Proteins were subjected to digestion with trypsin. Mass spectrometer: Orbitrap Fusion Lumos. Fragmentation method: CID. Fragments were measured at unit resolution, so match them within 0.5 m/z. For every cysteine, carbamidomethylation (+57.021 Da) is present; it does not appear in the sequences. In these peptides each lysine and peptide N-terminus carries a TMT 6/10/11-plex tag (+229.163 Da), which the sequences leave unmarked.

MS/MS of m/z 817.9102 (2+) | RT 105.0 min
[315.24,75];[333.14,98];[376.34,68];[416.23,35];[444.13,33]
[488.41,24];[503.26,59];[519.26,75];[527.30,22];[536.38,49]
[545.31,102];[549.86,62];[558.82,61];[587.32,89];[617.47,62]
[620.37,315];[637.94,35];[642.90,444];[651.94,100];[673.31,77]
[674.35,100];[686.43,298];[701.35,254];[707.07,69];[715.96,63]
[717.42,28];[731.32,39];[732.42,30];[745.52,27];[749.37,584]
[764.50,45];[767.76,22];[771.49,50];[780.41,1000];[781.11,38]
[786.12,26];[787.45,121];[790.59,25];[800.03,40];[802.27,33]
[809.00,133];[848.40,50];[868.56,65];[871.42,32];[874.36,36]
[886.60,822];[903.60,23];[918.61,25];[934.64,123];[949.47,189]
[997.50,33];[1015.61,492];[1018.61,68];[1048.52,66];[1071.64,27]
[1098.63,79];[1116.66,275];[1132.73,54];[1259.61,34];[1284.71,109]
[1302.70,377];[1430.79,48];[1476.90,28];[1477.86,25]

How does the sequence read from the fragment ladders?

The precursor, m/z 817.9102 with charge state 2+, has neutral mass 1633.806 Da.

In the y series, reading runs from the C-terminus and begins at water plus a proton (19.018):
y? 333.14: +314.12 = a gap, perhaps Q + W
y? 519.26: +186.12 = W
y? 620.37: +101.11 = T
y? 749.37: +129.00 = E
y? 848.40: +99.03 = V
y? 949.47: +101.07 = T
y? 1048.52: +99.05 = V
From the last y ion to the intact peptide (MH+): 586.29 = a gap consistent with K(+229.16), after taking off the terminal +229.16

For the b series, read from the N-terminus and start from a proton (1.007):
b2 488.41: +487.40 = a gap consistent with E + E, after taking off the terminal +229.16
b3 587.32: +98.91 = V
b4 686.43: +99.11 = V
b5 787.45: +101.02 = T
b6 886.60: +99.15 = V
b7 1015.61: +129.01 = E
b8 1116.66: +101.05 = T
b9 1302.70: +186.04 = W
b10 1430.79: +128.09 = Q
End of the b ladder to MH+ - H2O: 186.01 = a gap, perhaps W, or A + D, or E + G, or S + V

That gives [487.40 Da]VVTVETWQ[186.01 Da]; these steps do not settle the rest.

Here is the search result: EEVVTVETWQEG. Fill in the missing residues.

487.40: [TMT6plex]-EE, 487.248 by calculation
186.01: EG, 186.064 by calculation
Peptide mass: 1633.804 Da (calculated).

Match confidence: 99%
Peak annotations: 886.60 = b6 | 749.37 = y6 | 1015.61 = b7 | 1302.70 = b9 | 620.37 = y5 | 686.43 = b4 | 1116.66 = b8 | 949.47 = y8 | 809.00 = parent-18(2+) | 787.45 = b5 | 1284.71 = b9-18 | 333.14 = y3 | 587.32 = b3 | 1098.63 = b8-18 | 519.26 = y4 | 315.24 = y3-18 | 1048.52 = y9 | 868.56 = b6-18 | 848.40 = y7 | 1430.79 = b10 | 731.32 = y6-18 | 1259.61 = y11-17 | 997.50 = b7-18 | 488.41 = b2